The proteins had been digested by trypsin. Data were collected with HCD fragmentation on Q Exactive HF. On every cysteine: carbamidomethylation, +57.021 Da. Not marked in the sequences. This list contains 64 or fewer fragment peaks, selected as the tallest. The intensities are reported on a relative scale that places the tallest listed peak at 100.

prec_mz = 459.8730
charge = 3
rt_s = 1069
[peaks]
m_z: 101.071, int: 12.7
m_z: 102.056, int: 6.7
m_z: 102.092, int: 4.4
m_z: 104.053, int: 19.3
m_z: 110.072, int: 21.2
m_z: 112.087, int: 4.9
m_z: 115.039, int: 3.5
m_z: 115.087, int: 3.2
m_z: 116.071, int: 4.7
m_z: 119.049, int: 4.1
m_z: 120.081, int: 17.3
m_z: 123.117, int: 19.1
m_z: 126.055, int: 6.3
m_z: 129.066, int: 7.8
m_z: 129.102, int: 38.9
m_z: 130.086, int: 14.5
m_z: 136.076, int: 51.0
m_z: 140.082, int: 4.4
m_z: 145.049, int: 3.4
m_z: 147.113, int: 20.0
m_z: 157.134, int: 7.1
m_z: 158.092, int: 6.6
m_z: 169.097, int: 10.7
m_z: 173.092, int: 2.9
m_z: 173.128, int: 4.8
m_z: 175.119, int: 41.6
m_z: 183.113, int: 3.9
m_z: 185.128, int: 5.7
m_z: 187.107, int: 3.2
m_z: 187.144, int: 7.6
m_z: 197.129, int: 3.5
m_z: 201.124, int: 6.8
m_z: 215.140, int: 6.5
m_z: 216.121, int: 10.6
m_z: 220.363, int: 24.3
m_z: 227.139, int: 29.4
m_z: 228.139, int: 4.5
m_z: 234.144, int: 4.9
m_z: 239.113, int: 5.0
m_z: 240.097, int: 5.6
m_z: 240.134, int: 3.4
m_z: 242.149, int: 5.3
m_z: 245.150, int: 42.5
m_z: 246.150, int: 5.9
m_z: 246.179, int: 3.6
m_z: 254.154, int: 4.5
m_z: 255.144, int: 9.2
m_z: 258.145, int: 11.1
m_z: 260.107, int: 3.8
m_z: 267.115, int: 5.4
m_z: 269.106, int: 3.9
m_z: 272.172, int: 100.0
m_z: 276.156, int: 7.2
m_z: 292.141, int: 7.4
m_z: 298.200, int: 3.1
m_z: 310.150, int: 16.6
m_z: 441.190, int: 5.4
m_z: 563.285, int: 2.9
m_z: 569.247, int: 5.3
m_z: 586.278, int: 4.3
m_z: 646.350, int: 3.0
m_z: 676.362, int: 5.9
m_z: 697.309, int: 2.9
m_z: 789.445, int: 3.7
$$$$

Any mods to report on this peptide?
No reportable modification.

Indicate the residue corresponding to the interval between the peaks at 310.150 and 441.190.
The peaks are 131.040 apart, matching methionine (M) with residue mass 131.040.

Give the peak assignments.
* 101.071 = imm. Q
* 104.053 = imm. M
* 110.072 = imm. H
* 112.087 = imm. R-17
* 136.076 = imm. Y
* 158.092 = y1-17
* 173.092 = b2
* 175.119 = y1
* 255.144 = y2-17
* 272.172 = y2
* 292.141 = b3-18
* 310.150 = b3
* 441.190 = b4
* 569.247 = b5
* 697.309 = b6

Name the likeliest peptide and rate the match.
1. ATHMQQYMDPR - 99%

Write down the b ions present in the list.
b2, b3, b4, b5 and b6.

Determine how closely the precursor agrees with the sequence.
+0.5 ppm, based on a calculated m/z of 459.8728.

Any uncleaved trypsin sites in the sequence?
It has none.

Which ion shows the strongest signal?
The signal at m/z 272.172 is annotated y2: the last 2 residues (PR), charge 1+.